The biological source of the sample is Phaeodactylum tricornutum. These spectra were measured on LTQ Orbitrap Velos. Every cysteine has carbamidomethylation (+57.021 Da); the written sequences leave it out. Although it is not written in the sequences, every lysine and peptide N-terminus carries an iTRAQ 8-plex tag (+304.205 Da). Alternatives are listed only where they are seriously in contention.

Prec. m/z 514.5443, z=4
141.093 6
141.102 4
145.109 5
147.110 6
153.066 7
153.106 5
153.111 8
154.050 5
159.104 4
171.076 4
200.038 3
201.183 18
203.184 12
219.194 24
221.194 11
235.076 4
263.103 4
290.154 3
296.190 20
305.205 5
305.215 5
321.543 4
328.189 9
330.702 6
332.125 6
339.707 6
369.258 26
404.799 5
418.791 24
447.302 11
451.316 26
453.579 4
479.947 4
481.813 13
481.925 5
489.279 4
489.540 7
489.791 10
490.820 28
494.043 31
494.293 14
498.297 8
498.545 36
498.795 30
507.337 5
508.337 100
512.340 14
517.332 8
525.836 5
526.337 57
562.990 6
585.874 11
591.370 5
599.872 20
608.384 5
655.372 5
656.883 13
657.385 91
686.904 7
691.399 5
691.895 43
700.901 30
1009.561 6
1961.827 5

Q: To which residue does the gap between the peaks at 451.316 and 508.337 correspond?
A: Between the peaks lies a gap of 57.021, matching glycine (G), for which the residue mass is 57.021.

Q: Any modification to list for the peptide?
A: Yes, oxidation on M9.

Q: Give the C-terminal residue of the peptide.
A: K = lysine.

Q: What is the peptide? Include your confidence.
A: KVGSAFDSM[Oxidation]GK
Posterior probability: 99%

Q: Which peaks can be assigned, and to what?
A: {"y2": 508.337, "b7^2": 657.385, "b5^2": 526.337, "b8-H2O^2": 691.895, "parent-CH4SO^4": 498.545, "b8^2": 700.901, "parent-CH4SO^4+i": 498.795, "b4^2": 490.820, "y1": 451.316, "b1^2": 369.258, "b2^2": 418.791, "b6^2": 599.872, "y3-CH4SO^2": 296.190, "b4-H2O^2": 481.813, "b3^2": 447.302, "y3^2": 328.189, "b5-H2O^2": 517.332, "y3": 655.372, "intact tag": 305.215, "y3-CH4SO": 591.370, "internal SM[Oxidation]": 235.076, "internal FD": 263.103}

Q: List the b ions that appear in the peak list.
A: b1, b2, b3, b4, b5, b6, b7 and b8.

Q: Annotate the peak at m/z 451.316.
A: m/z 451.316 corresponds to y1, i.e. the last residue (K), charge 1+.

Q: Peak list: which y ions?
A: y1, y2 and y3.